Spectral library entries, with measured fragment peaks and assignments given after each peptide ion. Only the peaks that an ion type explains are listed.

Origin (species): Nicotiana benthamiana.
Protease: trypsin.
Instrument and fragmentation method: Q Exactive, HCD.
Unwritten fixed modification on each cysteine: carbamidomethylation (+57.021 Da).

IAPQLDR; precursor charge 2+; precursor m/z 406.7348
157.134: 29.3% = a2
175.119: 55.5% = y1
185.128: 16.9% = b2
306.161: 15.9% = y5-NH3(2+)
314.674: 100.0% = y5(2+)
403.230: 31.0% = y3
514.263: 9.5% = y4-NH3
531.288: 45.4% = y4
628.341: 85.7% = y5
699.373: 9.1% = y6
Conf.: 98%

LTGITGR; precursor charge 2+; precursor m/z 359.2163
158.092: 5.7% = y1-NH3
159.076: 2.5% = TG internal
171.112: 2.4% = GI internal
175.119: 14.8% = y1
187.144: 31.5% = a2
197.128: 4.4% = b2-H2O
215.114: 3.6% = y2-NH3
215.138: 14.1% = b2
232.140: 4.8% = y2
254.150: 5.7% = b3-H2O
272.159: 2.8% = b3
316.161: 8.9% = y3-NH3
333.188: 22.1% = y3
446.272: 7.1% = y4
485.279: 1.3% = y5-H2O
486.267: 2.4% = y5-NH3
503.293: 100.0% = y5
586.333: 5.1% = y6-H2O
604.342: 63.4% = y6
Conf.: 99%

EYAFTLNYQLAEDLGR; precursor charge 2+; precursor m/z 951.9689
175.118: 21.1% = y1
232.140: 41.0% = y2
265.117: 26.5% = a2
293.112: 29.8% = b2
345.224: 24.5% = y3
346.139: 23.7% = b3-H2O
364.150: 34.7% = b3
589.294: 17.5% = y5
660.330: 44.9% = y6
773.414: 40.6% = y7
901.471: 33.3% = y8
1064.543: 51.4% = y9
1161.559: 13.8% = y10-NH3
1178.577: 100.0% = y10
1291.654: 46.3% = y11
1392.701: 60.9% = y12
Conf.: 99%

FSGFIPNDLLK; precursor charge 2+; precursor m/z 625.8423
177.102: 5.0% = GF-CO internal
205.097: 5.4% = GF internal
207.113: 28.9% = a2
212.103: 6.5% = PN internal
217.097: 5.5% = b2-H2O
235.108: 19.9% = b2
274.119: 19.4% = b3-H2O
292.129: 22.5% = b3
327.130: 16.8% = PND internal
411.204: 21.0% = a4
439.198: 8.8% = b4
440.214: 19.2% = IPND internal
553.301: 12.5% = PNDLL internal
699.404: 100.0% = y6
812.489: 18.6% = y7
1016.579: 24.6% = y9
1103.613: 14.3% = y10
Conf.: 99%

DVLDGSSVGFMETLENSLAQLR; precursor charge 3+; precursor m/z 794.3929
175.119: 43.2% = y1
187.108: 100.0% = a2
187.144: 12.8% = TL-CO internal
201.123: 14.2% = SL internal
215.102: 71.6% = b2
215.137: 19.3% = TL internal
229.118: 11.1% = LD internal
243.133: 15.6% = LE internal
261.089: 9.5% = ME internal
288.202: 26.4% = y2
328.188: 14.3% = b3
416.260: 27.5% = y3
443.214: 7.7% = b4
487.298: 64.2% = y4
600.381: 31.5% = y5
687.416: 34.4% = y6
755.352: 12.5% = b8-H2O
773.368: 7.7% = b8
784.434: 11.8% = y7-NH3
801.456: 72.3% = y7
830.394: 8.1% = b9
912.489: 8.6% = y8-H2O
913.476: 22.4% = y8-NH3
930.499: 95.6% = y8
977.464: 11.4% = b10
1043.583: 34.5% = y9
1127.611: 7.9% = y10-NH3
1144.630: 26.9% = y10
1273.677: 19.9% = y11
1404.708: 14.3% = y12
1608.806: 15.7% = y14
Conf.: 99%